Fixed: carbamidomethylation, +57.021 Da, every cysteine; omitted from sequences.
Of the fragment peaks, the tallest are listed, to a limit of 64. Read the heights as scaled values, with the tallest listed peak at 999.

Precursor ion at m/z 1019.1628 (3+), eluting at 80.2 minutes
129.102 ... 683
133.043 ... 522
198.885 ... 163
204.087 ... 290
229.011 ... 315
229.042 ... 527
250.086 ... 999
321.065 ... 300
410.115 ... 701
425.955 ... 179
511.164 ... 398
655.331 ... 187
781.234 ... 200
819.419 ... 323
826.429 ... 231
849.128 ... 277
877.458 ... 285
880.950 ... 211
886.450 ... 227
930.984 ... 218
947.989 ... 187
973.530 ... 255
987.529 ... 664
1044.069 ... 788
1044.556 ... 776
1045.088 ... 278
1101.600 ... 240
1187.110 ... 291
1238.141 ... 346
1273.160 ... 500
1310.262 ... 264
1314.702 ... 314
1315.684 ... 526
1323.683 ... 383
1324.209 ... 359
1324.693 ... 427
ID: KALMDEVVKATSRGCITIIGGGDTATCCA
Confidence: strong, 90%
Mass error: +1.9 ppm | Matched intensity: 40% | Bonds covered: 7 of 28 | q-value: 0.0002 | Protein: Phosphoglycerate kinase 1 (PGK1, P00558) | Organism: Homo sapiens
Fragment ions: 133.043 is imm. C(cam), 250.086 is y2, 410.115 is y3, 511.164 is y4, 930.984 is b17++, 987.529 is b18++, 1044.069 is b19++, 1187.110 is b23++, 1273.160 is b25++, 1323.683 is b26++

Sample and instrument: Origin (species): Homo sapiens. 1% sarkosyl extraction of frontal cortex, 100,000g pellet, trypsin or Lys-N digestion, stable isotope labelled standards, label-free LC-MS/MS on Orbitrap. Conditions of this sample: material: frontal cortex; clinical group: Alzheimer's disease. Cleaved with Lys-N. Spectra from Orbitrap Eclipse, fragmentation method HCD.